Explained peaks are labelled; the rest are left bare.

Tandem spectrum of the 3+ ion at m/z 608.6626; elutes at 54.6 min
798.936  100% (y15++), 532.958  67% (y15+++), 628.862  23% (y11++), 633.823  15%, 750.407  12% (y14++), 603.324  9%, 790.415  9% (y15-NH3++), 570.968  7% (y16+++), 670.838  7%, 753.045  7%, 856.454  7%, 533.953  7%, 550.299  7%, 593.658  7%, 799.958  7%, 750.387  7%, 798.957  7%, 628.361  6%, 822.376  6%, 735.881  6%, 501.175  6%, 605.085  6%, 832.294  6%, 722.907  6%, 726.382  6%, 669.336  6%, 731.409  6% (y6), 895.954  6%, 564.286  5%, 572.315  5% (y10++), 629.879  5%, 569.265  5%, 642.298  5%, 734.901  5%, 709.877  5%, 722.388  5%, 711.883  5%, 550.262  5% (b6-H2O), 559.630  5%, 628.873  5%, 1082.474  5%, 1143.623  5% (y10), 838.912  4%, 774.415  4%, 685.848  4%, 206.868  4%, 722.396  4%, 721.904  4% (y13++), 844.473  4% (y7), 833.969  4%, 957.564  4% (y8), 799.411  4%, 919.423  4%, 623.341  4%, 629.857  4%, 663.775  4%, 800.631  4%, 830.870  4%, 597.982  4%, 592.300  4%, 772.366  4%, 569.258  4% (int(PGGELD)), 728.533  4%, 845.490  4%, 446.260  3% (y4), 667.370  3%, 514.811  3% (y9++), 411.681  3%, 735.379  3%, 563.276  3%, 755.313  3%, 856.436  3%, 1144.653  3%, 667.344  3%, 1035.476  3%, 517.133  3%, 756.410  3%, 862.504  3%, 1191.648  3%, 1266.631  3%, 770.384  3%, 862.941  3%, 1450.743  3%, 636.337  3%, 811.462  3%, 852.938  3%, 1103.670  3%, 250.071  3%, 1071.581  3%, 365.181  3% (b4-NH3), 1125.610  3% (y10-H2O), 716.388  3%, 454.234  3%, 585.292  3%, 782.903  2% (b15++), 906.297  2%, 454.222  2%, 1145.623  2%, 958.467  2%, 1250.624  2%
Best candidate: LNPGGELDALIREDALK
ID confidence: very strong, 99%
Modified residues: none; Theoretical neutral mass: 1822.9789 Da; Precursor error: -7.1 ppm; Bond coverage: 12 of 16; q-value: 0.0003

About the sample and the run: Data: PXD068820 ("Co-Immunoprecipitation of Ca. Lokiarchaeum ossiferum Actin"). Material from Candidatus Lokiarchaeum ossiferum was analysed. Experimental condition: material: formaldehyde-crosslinked cell lysate; treatment: anti-Lokiactin antibody pull-down; extract: immunoprecipitation, on-bead digest. Digestion protease: trypsin. Run on timsTOF HT.